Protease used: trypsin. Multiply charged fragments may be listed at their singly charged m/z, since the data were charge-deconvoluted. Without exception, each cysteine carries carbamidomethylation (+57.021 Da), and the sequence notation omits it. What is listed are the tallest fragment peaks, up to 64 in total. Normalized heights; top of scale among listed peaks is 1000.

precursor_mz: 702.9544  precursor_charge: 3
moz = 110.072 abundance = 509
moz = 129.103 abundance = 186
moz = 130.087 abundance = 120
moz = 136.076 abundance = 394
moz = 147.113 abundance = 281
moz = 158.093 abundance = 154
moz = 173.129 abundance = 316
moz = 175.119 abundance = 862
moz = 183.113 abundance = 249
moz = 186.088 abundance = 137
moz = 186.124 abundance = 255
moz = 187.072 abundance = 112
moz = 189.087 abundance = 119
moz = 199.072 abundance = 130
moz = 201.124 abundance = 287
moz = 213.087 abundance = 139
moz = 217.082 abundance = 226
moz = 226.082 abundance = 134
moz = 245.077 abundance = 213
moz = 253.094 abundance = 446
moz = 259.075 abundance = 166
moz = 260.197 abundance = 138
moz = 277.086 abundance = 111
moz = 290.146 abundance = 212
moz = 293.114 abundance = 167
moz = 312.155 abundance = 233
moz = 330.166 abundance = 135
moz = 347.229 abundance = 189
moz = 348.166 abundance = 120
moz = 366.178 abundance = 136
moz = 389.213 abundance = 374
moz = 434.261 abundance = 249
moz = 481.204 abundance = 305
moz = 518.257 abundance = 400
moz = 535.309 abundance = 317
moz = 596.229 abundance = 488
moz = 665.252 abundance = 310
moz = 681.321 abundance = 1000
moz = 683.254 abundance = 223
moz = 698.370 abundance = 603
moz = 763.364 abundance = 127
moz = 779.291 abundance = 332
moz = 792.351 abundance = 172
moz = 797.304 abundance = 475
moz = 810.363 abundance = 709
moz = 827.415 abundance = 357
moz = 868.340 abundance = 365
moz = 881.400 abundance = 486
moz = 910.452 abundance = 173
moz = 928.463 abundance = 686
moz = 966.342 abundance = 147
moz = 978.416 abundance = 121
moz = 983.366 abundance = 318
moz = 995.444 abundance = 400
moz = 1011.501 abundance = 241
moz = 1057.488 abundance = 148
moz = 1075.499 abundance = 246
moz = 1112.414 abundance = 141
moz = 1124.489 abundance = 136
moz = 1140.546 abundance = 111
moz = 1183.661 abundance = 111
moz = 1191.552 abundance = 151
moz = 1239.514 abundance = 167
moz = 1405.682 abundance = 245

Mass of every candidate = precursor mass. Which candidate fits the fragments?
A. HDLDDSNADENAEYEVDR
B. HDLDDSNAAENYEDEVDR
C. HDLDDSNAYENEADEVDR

A, peptide HDLDDSNADENAEYEVDR. Matched ions (b and y): 18 for A, 12 for B and 12 for C.

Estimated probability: 0.99
What each peak is:
imm H: 110.072
imm Y: 136.076
y1-NH3+: 158.093
y1+: 175.119
int NA: 186.088
int AD: 187.072
int DE-CO: 217.082
int DE: 245.077
b2+: 253.094
y2+: 290.146
int EY: 293.114
b3-H2O+: 348.166
b3+: 366.178
y3+: 389.213
b4+: 481.204
y4+: 518.257
b5+: 596.229
b6-H2O+: 665.252
y5+: 681.321
b7-H2O+: 779.291
y6-H2O+: 792.351
b7+: 797.304
y6+: 810.363
b8+: 868.340
y7+: 881.400
b9-NH3+: 966.342
y8-NH3+: 978.416
b9+: 983.366
y8+: 995.444
b10+: 1112.414
y9+: 1124.489
y10+: 1239.514